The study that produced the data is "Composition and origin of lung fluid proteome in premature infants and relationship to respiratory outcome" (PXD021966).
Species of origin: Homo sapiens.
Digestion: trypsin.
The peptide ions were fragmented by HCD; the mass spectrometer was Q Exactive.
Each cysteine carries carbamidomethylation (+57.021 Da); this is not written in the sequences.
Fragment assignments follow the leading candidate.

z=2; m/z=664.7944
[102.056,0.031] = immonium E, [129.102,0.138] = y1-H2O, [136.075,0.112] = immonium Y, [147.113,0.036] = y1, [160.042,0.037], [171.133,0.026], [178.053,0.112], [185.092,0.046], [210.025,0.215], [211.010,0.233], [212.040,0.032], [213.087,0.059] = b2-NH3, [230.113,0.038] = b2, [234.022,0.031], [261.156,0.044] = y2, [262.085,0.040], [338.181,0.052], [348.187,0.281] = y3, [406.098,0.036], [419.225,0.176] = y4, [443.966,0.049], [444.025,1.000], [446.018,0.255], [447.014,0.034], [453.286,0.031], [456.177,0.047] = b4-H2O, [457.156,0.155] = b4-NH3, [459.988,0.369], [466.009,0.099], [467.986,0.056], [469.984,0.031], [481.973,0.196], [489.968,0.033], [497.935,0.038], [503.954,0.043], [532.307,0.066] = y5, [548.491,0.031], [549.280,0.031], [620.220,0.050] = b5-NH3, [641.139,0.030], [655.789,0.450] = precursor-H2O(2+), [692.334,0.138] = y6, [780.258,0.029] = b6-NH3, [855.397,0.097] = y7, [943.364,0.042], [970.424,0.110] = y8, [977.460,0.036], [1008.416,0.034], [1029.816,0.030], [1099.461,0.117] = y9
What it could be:
  QTEDYCLASNK, 0.99
Elemental formula: C54H85N15O22S
Theoretical neutral mass: 1327.5714 Da
Precursor mass error: +2.1 ppm